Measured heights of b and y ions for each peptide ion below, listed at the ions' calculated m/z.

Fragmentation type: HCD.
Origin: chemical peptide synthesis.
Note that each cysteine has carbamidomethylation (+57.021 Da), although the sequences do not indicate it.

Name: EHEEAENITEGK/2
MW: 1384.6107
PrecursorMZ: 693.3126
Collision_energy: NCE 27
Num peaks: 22
147.113 7 y1
204.134 43 y2
267.109 99 b2
333.177 20 y3
396.151 40 b3
434.225 44 y4
525.194 15 b4
527.228 2 b9++
547.309 9 y5
596.231 10 b5
628.791 55 y11++
661.352 23 y6
725.274 9 b6
790.394 27 y7
839.317 8 b7
861.431 43 y8
952.401 14 b8
990.474 55 y9
1053.448 6 b9
1119.516 100 y10
1182.491 8 b10
1239.512 3 b11

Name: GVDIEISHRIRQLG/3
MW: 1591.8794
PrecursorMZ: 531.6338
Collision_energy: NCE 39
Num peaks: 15
157.097 27 b2
189.123 6 y2
272.124 19 b3
371.738 2 y6++
440.267 5 y7++
473.283 4 y4
483.783 8 y8++
540.325 35 y9++
560.809 6 b10++
586.367 6 y5
604.847 50 y10++
661.389 56 y11++
718.902 100 y12++
742.468 2 y6
966.559 2 y8

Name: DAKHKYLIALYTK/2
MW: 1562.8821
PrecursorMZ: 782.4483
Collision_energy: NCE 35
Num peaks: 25
147.113 100 y1
187.071 7 b2
248.160 95 y2
315.166 10 b3
411.224 65 y3
428.737 10 b7++
452.225 14 b4
485.279 16 b8++
520.798 42 b9++
524.308 23 y4
577.340 28 b10++
580.320 21 b5
595.345 25 y5
625.369 29 y10++
658.872 11 b11++
689.416 7 y11++
708.429 10 y6
743.383 11 b6
821.513 12 y7
856.468 23 b7
969.552 22 b8
984.576 35 y8
1040.589 21 b9
1112.671 31 y9
1153.673 21 b10

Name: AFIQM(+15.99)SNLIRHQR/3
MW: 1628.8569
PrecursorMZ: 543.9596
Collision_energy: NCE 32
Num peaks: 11
175.119 14 y1
219.113 48 b2
332.197 5 b3
411.756 5 y6++
440.236 7 y3
468.778 5 y7++
512.294 24 y8++
585.812 46 y9++
649.841 100 y10++
706.383 75 y11++
779.917 4 y12++

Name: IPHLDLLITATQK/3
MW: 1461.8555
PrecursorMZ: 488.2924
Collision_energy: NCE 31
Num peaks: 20
147.113 8 y1
211.144 2 b2
274.656 5 y5++
275.171 10 y2
288.661 2 b5++
331.198 8 y6++
348.203 9 b3
376.219 27 y3
387.740 9 y7++
401.745 1 b7++
447.256 26 y4
461.287 3 b4
548.304 100 y5
576.314 37 b5
661.388 63 y6
675.393 1 y12++
689.398 90 b6
774.472 17 y7
802.482 58 b7
915.566 6 b8

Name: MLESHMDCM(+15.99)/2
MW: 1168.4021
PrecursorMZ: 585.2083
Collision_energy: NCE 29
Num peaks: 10
166.053 42 y1
245.132 46 b2
326.084 27 y2
598.265 17 b5
709.210 29 y5
796.242 34 y6
844.333 27 b7
925.285 100 y7
1004.363 25 b8
1038.369 50 y8

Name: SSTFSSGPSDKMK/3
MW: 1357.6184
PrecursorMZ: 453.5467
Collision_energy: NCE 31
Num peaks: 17
147.113 80 y1
175.071 59 b2
278.153 11 y2
353.184 27 y6++
381.694 38 y7++
406.248 20 y3
425.210 41 y8++
468.726 63 y9++
521.275 25 y4
542.261 57 y10++
592.784 33 y11++
608.307 46 y5
636.300 13 y12++
762.381 48 y7
849.413 52 y8
936.445 100 y9
1083.514 9 y10

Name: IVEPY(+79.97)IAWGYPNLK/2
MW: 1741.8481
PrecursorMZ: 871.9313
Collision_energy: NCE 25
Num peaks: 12
213.160 8 b2
342.202 4 b3
471.293 13 y4
634.356 2 y5
691.377 16 y6
701.334 100 y11++
765.855 4 y12++
877.457 9 y7
948.494 9 y8
1061.578 3 y9
1401.660 16 y11
1530.703 2 y12

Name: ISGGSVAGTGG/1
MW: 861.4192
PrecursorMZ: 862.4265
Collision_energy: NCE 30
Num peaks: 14
201.123 22 b2
234.108 19 y3
258.145 17 b3
315.166 31 b4
362.167 64 y5
402.198 42 b5
461.235 36 y6
501.267 100 b6
572.304 69 b7
629.325 19 b8
662.310 17 y9
730.373 17 b9
749.342 17 y10
787.394 28 b10

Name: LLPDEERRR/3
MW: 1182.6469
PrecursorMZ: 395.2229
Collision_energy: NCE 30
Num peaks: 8
175.119 22 y1
227.175 7 b2
244.164 5 y3++
308.686 6 y4++
373.207 20 y5++
430.720 13 y6++
479.247 100 y7++
535.789 6 y8++

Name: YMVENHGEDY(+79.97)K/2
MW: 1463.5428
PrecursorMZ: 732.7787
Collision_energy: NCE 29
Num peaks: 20
147.113 13 y1
295.111 76 b2
390.142 100 y2
394.180 20 b3
471.671 6 y7++
505.169 12 y3
523.222 3 b4
536.193 15 y8++
585.727 90 y9++
651.247 52 y10++
691.233 50 y5
774.324 17 b6
828.292 35 y6
942.335 43 y7
960.388 4 b8
1071.378 49 y8
1075.415 59 b9
1170.446 74 y9
1301.487 10 y10
1318.445 13 b10

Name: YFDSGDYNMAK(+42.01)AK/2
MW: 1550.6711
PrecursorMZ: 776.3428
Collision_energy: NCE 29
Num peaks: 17
147.113 8 y1
218.150 16 y2
311.139 33 b2
388.255 25 y3
426.166 26 b3
459.293 23 y4
513.198 4 b4
590.333 16 y5
685.246 5 b6
694.811 5 y12++
704.376 22 y6
867.439 28 y7
982.466 17 y8
1039.488 40 y9
1126.520 53 y10
1241.547 100 y11
1388.615 11 y12

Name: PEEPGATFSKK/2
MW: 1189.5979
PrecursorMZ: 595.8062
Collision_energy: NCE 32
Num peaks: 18
147.113 18 y1
227.103 80 b2
275.208 4 y2
356.145 61 b3
362.240 6 y3
418.237 14 y8++
482.759 2 y9++
509.308 6 y4
547.280 3 y10++
610.356 7 y5
681.393 4 y6
738.414 8 y7
829.373 2 b8
835.467 100 y8
916.405 3 b9
964.510 29 y9
1044.500 3 b10
1093.552 15 y10